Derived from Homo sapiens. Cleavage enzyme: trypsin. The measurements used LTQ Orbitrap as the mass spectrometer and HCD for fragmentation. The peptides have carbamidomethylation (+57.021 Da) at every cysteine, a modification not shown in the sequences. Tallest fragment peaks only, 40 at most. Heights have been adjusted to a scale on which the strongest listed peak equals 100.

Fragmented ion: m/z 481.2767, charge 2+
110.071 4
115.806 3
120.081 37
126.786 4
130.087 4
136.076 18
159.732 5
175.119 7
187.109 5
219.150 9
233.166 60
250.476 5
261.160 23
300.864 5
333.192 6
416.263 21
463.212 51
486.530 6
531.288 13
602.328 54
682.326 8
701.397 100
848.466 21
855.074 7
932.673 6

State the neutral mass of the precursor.
First m/z − 1.00728, then × 2: 960.539 Da.

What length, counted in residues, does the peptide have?
The peptide is 8 residues long.

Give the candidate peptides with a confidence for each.
LFVADLQR
Conf.: firm

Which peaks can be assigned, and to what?
120.081  imm F
175.119  y1
233.166  a2
261.160  b2
416.263  y3
531.288  y4
602.328  y5
701.397  y6
848.466  y7

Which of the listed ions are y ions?
y1, y3, y4, y5, y6 and y7.

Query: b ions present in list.
b2.

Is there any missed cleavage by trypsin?
Missed cleavages: none.

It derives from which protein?
Histone acetyltransferase KAT2A (KAT2A, Q92830), residues 792 to 799.